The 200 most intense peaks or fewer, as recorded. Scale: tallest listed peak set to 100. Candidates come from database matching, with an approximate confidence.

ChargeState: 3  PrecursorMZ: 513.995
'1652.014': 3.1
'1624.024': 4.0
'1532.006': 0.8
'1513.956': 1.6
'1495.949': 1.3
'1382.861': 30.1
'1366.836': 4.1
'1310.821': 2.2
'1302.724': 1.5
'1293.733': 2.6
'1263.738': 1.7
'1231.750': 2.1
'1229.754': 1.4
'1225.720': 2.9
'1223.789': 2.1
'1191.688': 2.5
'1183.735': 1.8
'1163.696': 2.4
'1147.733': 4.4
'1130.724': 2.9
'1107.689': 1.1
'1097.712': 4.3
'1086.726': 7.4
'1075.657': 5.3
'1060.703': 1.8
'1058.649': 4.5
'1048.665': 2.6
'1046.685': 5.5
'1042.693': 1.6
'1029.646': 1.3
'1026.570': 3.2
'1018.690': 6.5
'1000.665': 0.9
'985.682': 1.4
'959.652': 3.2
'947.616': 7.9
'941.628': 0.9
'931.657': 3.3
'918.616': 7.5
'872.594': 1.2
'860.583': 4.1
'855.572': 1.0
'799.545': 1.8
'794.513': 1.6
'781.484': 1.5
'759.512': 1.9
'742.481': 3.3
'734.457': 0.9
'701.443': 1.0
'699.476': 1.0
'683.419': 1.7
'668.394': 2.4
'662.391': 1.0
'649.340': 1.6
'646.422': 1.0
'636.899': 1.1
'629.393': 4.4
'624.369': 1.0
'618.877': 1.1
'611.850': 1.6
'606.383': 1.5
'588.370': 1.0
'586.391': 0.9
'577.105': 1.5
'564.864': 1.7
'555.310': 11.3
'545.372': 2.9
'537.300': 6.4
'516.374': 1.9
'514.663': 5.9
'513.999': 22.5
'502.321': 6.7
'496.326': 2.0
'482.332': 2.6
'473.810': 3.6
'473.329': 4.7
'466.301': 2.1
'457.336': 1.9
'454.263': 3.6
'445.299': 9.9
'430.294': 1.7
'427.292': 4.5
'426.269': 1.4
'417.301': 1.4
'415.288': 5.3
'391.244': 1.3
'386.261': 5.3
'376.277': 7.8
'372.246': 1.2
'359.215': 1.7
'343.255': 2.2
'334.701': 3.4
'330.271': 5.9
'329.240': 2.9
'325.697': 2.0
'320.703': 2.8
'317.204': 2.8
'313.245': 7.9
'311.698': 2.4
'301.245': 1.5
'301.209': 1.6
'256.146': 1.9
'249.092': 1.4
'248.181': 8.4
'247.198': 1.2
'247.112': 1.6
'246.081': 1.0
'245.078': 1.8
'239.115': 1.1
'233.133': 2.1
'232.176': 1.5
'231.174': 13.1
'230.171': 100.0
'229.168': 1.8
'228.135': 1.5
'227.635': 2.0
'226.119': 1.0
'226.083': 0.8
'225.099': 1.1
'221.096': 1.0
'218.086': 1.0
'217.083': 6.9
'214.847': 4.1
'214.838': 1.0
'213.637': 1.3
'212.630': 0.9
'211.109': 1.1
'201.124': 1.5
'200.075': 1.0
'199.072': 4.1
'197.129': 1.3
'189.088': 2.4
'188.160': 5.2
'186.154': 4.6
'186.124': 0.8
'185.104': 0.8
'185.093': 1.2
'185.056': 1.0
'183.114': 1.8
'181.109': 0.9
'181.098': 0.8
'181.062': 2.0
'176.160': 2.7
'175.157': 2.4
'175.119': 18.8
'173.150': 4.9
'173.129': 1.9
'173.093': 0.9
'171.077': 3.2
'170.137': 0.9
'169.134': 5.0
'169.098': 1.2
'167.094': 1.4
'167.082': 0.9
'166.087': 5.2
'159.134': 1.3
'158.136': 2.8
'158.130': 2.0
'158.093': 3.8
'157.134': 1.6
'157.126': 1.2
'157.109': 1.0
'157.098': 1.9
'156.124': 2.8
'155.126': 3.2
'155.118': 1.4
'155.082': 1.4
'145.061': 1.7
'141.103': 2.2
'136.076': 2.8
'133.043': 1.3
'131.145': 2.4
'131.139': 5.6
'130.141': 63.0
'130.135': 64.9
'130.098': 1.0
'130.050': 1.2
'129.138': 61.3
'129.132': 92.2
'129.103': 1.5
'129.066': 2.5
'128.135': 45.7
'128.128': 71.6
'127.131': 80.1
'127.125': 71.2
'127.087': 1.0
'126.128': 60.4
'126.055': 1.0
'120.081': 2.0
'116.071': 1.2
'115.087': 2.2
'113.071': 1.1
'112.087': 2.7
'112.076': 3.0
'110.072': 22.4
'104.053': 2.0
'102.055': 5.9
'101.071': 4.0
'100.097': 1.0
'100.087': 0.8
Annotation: 110.072 imm H, 112.087 imm R-NH3, 126.128 reporter ion, 127.125 reporter ion, 127.131 reporter ion, 128.128 reporter ion, 128.135 reporter ion, 129.132 reporter ion, 129.138 reporter ion, 130.135 reporter ion, 130.141 reporter ion, 131.139 reporter ion, 131.145 reporter ion, 157.109 y1-H2O+, 158.093 y1-NH3+, 175.119 y1+, 227.635 b2++, 230.171 cleaved tag, 231.174 cleaved tag M+1, 232.176 cleaved tag M+2, 317.204 b1+, 325.697 b4-H2O++, 334.701 b4++, 391.244 b5++, 426.269 a2+, 454.263 b2+, 513.999 prec+++, 537.300 b3-H2O+, 555.310 b3+, 629.393 y3-NH3+, 646.422 y3+, 668.394 b4+, 742.481 y4-NH3+, 759.512 y4+, 781.484 b5+, 855.572 y5-NH3+, 872.594 y5+, 985.682 y6+, 1086.726 y7+, 1223.789 y8+
Matches: {"[TMT6plex]-SHTLLLNK[TMT6plex]R": "98%"}
Modified residues: a TMT 6/10/11-plex tag on the N-terminus and a TMT 6/10/11-plex tag on K8; Chemical formula: C63[13C]8H124N18[15N]2O17; Calculated mass: 1538.9662 Da; Share of listed intensity explained: 67%; Backbone bonds with an ion: 7 of 8; Neutral mass: 1538.963 Da; Residues the ladder does not order: N7-K8

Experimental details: Organism: Homo sapiens. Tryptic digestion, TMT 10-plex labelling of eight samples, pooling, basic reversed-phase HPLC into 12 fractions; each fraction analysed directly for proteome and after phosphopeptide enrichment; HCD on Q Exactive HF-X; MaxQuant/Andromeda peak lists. Sample details: strain: iPSC line with NKX2-1 GFP and SFTPC tdTomato reporters; material: iPSC-derived alveolar epithelial type 2 cells; genotype: doxycycline-inducible KRAS G12D in AAVS1; extract: whole proteome; tmt mix: doxycycline vs vehicle. Cleaved with trypsin. Mass spectrometer used: Q Exactive HF-X. Charge deconvolution was applied to those fragments whose charge was readable.